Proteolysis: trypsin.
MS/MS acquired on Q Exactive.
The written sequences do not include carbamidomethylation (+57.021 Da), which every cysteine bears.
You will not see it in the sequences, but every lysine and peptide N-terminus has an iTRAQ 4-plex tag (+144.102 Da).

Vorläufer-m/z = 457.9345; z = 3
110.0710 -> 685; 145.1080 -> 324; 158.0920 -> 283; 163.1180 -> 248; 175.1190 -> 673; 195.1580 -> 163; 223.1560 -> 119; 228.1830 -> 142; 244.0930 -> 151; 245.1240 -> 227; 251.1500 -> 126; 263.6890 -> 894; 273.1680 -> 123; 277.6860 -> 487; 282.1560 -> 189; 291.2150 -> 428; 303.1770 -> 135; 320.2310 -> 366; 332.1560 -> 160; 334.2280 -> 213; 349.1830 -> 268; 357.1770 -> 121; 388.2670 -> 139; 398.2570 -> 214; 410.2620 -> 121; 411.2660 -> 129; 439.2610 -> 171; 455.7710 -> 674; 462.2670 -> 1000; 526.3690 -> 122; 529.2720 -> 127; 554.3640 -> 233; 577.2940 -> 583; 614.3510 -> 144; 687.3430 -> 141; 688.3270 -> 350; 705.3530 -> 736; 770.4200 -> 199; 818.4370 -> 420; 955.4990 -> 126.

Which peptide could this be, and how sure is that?
KHLQDLSSR
Confidence: 99%

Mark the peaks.
110.0710 [H immonium], 145.1080 [whole tag], 158.0920 [y1-NH3], 175.1190 [y1], 223.1560 [HL-CO internal], 244.0930 [QD internal], 245.1240 [y2-NH3], 251.1500 [HL internal], 277.6860 [b2++], 332.1560 [y3-NH3], 334.2280 [b3++], 349.1830 [y3], 357.1770 [LQD internal], 398.2570 [b4++], 455.7710 [b5++], 462.2670 [y4], 526.3690 [a2], 554.3640 [b2], 577.2940 [y5], 687.3430 [y6-H2O], 688.3270 [y6-NH3], 705.3530 [y6], 818.4370 [y7], 955.4990 [y8]

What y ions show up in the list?
y1, y3, y4, y5, y6, y7 and y8.

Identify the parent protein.
Alpha-2-macroglobulin receptor-associated protein (Lrpap1, P55302), residues 343 to 351.

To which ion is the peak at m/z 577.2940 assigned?
m/z 577.2940, ion y5, the last 5 residues (DLSSR), charge 1+.